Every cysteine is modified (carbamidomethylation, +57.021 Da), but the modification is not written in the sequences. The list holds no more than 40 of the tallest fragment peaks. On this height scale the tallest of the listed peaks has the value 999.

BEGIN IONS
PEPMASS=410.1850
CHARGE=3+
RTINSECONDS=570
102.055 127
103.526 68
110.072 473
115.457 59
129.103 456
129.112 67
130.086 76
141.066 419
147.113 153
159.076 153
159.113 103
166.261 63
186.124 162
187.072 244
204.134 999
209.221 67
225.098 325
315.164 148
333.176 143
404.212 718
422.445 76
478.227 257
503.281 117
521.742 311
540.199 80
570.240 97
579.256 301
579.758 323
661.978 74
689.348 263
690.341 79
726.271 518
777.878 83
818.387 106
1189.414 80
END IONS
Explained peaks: 204.134: y2; 404.212: y4; 726.271: b7; 110.072: immonium H; 129.103: y1-H2O; 225.098: int(SH); 579.758: y11++ isotope; 521.742: y10++; 579.256: y11++; 689.348: y7; 478.227: y9++; 187.072: b2; 186.124: y2-H2O; 147.113: y1; 159.076: a2; 315.164: y3-H2O; 333.176: y3; 102.055: immonium E; 503.281: y5; 818.387: y8; 540.199: b5; 130.086: y1-NH3
Sequences that fit:
1. ADSHEGEVAEGK (0.99)
Modifications: none; Formula: C49H77N15O22; Calculated mass: 1227.5368 Da; Share of listed intensity explained: 83%; Bonds covered: 10 of 11; Source protein: Docking protein 1 (DOK1, Q99704); Residues: 267-278; Measured neutral mass: 1227.533 Da; Order not shown by the fragments: G6-E7

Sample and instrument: The sample material stems from Homo sapiens. Recorded for this sample: material: peripheral blood mononuclear cell nuclear extract; treatment: none (nuclear proteome); extract: nuclear extract, FASP digest; method: label-free, SAX fractionation; fraction: SAX pH 4. Protease used: trypsin. Tandem mass spectra were obtained by HCD.